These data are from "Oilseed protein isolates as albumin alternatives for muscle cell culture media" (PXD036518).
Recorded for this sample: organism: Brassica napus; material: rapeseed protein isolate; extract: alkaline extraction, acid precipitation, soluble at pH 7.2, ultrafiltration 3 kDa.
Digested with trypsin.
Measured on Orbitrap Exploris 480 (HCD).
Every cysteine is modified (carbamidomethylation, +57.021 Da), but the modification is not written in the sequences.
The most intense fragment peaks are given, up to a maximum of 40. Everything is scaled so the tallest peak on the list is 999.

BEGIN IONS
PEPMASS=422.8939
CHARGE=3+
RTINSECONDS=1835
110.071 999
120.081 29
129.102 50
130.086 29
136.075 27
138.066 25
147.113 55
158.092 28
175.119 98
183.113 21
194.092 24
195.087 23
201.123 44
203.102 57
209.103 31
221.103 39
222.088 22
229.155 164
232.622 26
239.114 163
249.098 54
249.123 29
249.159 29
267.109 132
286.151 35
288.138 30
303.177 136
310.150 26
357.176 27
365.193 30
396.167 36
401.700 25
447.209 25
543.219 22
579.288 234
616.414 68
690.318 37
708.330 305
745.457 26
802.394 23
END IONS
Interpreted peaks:
110.071 immonium H
209.103 internal HA
221.103 b2-H2O
229.155 y2
239.114 b2
288.138 b5²⁺
310.150 b3
365.193 internal HQV
401.700 b7²⁺
447.209 b4
802.394 b7
Suggested sequence: THAHQVQVHPL
Posterior probability: 0.99
PTMs: none
Molecular formula: C56H87N19O15
Monoisotopic mass: 1265.6629 Da
Share of listed intensity explained: 47%
Cleavages seen: 6 of 10
Neutral mass: 1265.660 Da
Termini: one end was not made by the enzyme
Residues whose order the peaks leave open: T1-H2, V6-Q7, V8-H9, P10-L11